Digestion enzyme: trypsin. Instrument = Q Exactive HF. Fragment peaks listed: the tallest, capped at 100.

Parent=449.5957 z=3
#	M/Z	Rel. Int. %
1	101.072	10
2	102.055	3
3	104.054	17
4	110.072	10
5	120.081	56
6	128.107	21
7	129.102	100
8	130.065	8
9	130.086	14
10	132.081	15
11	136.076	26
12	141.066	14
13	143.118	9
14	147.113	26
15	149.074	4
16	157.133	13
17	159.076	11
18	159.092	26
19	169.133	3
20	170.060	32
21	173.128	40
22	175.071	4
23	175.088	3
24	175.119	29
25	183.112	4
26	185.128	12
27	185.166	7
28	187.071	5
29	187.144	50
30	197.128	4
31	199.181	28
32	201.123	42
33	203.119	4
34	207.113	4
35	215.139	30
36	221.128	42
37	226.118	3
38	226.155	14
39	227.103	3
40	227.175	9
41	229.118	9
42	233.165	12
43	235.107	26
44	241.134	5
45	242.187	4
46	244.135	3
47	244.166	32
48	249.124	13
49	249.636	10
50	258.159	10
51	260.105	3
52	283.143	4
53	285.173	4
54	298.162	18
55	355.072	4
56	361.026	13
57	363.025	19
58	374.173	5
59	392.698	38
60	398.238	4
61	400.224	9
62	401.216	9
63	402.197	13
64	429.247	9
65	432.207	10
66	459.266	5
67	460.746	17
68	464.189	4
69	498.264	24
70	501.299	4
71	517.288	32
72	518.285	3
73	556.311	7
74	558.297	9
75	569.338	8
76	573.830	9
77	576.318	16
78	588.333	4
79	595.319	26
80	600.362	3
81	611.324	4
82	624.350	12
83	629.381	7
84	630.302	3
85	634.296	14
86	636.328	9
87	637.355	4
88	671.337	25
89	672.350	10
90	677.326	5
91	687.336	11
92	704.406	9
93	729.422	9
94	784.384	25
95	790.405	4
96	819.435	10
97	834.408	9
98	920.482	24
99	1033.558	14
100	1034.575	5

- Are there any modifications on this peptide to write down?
  Modifications to report: none.

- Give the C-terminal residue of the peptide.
  K (lysine).

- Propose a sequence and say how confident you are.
  1. VTILTDKFGQPK, confident

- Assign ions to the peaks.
  imm(Q) at 101.072, imm(F) at 120.081, y1-H2O at 129.102, y1-NH3 at 130.086, y1 at 147.113, a2 at 173.128, b2-H2O at 183.112, b2 at 201.123, y2-H2O at 226.155, y2 at 244.166, y7-H2O 2+ at 401.216, y4 at 429.247, y8 2+ at 460.746, y9 2+ at 517.288, y10 2+ at 573.830, y5 at 576.318, y11 2+ at 624.350, y6 at 704.406, y7 at 819.435, y8 at 920.482

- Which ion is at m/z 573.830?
  m/z 573.830 is y10 2+: the last 10 residues (ILTDKFGQPK), charge 2+.

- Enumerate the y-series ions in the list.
  y1, y2, y4, y5, y6, y7, y8, y9, y10 and y11.

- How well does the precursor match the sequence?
  The calculated m/z equals 449.5941; accordingly, the error equals +3.5 ppm.